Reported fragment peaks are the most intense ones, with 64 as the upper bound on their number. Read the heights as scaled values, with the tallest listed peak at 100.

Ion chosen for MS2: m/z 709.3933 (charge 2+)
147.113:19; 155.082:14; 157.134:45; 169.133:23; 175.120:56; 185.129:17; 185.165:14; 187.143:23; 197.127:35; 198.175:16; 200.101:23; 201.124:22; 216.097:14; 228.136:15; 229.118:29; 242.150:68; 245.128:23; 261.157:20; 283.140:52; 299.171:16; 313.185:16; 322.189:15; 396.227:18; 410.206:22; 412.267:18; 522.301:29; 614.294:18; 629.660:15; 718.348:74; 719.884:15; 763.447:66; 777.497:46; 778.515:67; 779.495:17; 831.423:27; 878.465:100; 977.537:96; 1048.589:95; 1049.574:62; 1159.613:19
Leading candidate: GALQAVDQLSLFR (99%)
Mods: none
Molecular formula: C63H104N18O19
Mass error: -0.3 ppm
Explained intensity: 42%
Cleavages seen: 8 of 12
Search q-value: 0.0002
Taxon: Homo sapiens
Observed mass: 1416.772 Da
Marked peaks:
y1: 175.12
y2: 322.19
y4: 522.30
y6: 763.45
y7: 878.47
y8: 977.54
y9: 1048.59
b3: 242.15
y10-NH3: 1159.61
int QAV: 299.17
int ALQ: 313.19

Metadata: Organism of origin: Homo sapiens. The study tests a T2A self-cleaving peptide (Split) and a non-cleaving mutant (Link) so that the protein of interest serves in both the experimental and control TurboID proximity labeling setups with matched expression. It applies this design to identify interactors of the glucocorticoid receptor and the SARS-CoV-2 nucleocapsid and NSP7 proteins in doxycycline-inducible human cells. Conditions of this sample: material: cells; extract: streptavidin pull-down of biotinylated proteins. Proteins were proteolysed with trypsin. Spectrometer: Q Exactive HF. Peaks come from MaxQuant's processed lists, in which most multiply charged fragments are given as 1+.